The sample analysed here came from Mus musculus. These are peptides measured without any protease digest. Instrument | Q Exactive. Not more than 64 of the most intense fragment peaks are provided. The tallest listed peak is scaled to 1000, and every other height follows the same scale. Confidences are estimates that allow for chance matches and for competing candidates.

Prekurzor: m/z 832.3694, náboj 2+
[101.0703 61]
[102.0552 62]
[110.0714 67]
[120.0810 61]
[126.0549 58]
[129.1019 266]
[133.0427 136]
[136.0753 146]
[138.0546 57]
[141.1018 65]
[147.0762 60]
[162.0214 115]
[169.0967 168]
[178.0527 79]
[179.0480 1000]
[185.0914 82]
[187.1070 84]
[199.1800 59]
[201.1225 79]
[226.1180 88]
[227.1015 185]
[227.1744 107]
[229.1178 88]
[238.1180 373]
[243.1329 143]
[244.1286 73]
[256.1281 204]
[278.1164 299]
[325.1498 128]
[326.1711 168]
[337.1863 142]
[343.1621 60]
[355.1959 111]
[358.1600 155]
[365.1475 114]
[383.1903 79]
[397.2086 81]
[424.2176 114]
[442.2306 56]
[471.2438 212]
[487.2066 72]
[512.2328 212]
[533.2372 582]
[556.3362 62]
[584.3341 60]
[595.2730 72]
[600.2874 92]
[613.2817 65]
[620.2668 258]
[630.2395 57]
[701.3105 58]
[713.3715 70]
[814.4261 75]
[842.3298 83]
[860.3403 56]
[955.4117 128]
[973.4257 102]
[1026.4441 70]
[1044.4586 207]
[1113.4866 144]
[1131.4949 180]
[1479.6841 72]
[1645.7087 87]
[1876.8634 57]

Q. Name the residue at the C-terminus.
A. It is cysteine (C).

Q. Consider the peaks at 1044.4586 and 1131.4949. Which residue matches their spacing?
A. A residue mass of 87.0320, that of serine (S), matches the observed gap of 87.0363.

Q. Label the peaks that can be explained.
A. 179.0480 is y1; 278.1164 is y2; 365.1475 is y3; 533.2372 is y5; 620.2668 is y6; 227.1015 is b2; 326.1711 is b3; 397.2086 is b4; 512.2328 is b5; 613.2817 is b6; 860.3403 is b8; 973.4257 is b9; 1044.4586 is b10; 1131.4949 is b11; 595.2730 is b6-H2O; 842.3298 is b8-H2O; 955.4117 is b9-H2O; 1026.4441 is b10-H2O; 1113.4866 is b11-H2O; 141.1018 is PA-CO internal; 169.0967 is PA internal; 185.0914 is SP internal; 187.1070 is SV internal; 201.1225 is SL internal; 229.1178 is EV internal; 238.1180 is ASP-H2O internal; 256.1281 is ASP internal; 343.1621 is SPAS internal; 355.1959 is PASV internal; 102.0552 is imm. E; 133.0427 is imm. C(cam)

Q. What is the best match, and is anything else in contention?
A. PEVADTC[Carbamidomethyl]SLASPASVC[Carbamidomethyl], high

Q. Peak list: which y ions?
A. y1, y2, y3, y5 and y6.

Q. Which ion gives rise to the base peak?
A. The ion y1 gives the peak at m/z 179.0480; it corresponds to the last residue (C), charge 1+.